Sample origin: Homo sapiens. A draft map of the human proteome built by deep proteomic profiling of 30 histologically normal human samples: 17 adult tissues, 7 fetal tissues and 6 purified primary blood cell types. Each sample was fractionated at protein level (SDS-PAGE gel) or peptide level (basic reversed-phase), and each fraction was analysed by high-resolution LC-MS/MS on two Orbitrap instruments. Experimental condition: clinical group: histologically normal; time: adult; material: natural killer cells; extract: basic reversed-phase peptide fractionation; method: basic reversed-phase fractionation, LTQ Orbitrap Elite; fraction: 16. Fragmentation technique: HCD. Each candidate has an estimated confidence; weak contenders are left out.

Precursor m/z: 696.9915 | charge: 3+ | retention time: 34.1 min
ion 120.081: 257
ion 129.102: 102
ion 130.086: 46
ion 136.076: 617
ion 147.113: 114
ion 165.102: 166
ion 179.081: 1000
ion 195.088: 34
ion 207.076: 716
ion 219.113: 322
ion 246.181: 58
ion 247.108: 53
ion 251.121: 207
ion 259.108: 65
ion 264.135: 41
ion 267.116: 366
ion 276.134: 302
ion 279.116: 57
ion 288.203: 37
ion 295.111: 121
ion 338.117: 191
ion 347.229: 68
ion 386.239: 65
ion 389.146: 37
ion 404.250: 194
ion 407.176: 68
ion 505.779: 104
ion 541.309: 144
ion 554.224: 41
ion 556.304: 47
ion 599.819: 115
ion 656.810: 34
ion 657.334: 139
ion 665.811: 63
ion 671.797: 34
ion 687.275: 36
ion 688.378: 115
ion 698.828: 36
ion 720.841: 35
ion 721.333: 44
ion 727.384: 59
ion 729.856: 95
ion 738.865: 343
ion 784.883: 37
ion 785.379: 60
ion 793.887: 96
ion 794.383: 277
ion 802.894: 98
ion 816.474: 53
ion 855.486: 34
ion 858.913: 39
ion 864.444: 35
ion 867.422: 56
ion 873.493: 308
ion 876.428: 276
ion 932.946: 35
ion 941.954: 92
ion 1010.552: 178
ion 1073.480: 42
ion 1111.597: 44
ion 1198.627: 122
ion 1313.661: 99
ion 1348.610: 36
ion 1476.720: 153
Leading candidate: [Carbamyl]-YMFQYDSTHGKFHGTVK
Est. probability: 99%
Also possible: none
Mods: carbamylation on the N-terminus
Elemental formula: C95H133N25O27S
Calculated mass: 2087.9523 Da
Explained intensity: 80%
Backbone bonds with an ion: 16 of 16
Marked peaks:
ion 120.081: 257 imm F
ion 129.102: 102 y1-H2O
ion 130.086: 46 y1-NH3
ion 136.076: 617 imm Y
ion 147.113: 114 y1
ion 165.102: 166 ?
ion 179.081: 1000 a1
ion 195.088: 34 internal-HG
ion 207.076: 716 b1
ion 219.113: 322 ?
ion 246.181: 58 y2
ion 247.108: 53 ?
ion 251.121: 207 internal-MF-CO
ion 259.108: 65 ?
ion 264.135: 41 ?
ion 267.116: 366 ?
ion 276.134: 302 internal-FQ
ion 279.116: 57 internal-MF
ion 288.203: 37 ?
ion 295.111: 121 ?
ion 338.117: 191 b2
ion 347.229: 68 y3
ion 386.239: 65 y4-H2O
ion 389.146: 37 ?
ion 404.250: 194 y4
ion 407.176: 68 internal-MFQ
ion 505.779: 104 y9²⁺
ion 541.309: 144 y5
ion 554.224: 41 internal-FQYD
ion 556.304: 47 y10²⁺
ion 599.819: 115 y11²⁺
ion 656.810: 34 ?
ion 657.334: 139 y12²⁺
ion 665.811: 63 ?
ion 671.797: 34 ?
ion 687.275: 36 ?
ion 688.378: 115 y6
ion 698.828: 36 ?
ion 720.841: 35 ?
ion 721.333: 44 ?
ion 727.384: 59 ?
ion 729.856: 95 y13-H2O²⁺
ion 738.865: 343 y13²⁺
ion 784.883: 37 ?
ion 785.379: 60 ?
ion 793.887: 96 y14-H2O²⁺
ion 794.383: 277 y14-NH3²⁺
ion 802.894: 98 y14²⁺
ion 816.474: 53 y7
ion 855.486: 34 y8-H2O
ion 858.913: 39 ?
ion 864.444: 35 ?
ion 867.422: 56 y15-H2O²⁺
ion 873.493: 308 y8
ion 876.428: 276 y15²⁺
ion 932.946: 35 y16-H2O²⁺
ion 941.954: 92 y16²⁺
ion 1010.552: 178 y9
ion 1073.480: 42 ?
ion 1111.597: 44 y10
ion 1198.627: 122 y11
ion 1313.661: 99 y12
ion 1348.610: 36 ?
ion 1476.720: 153 y13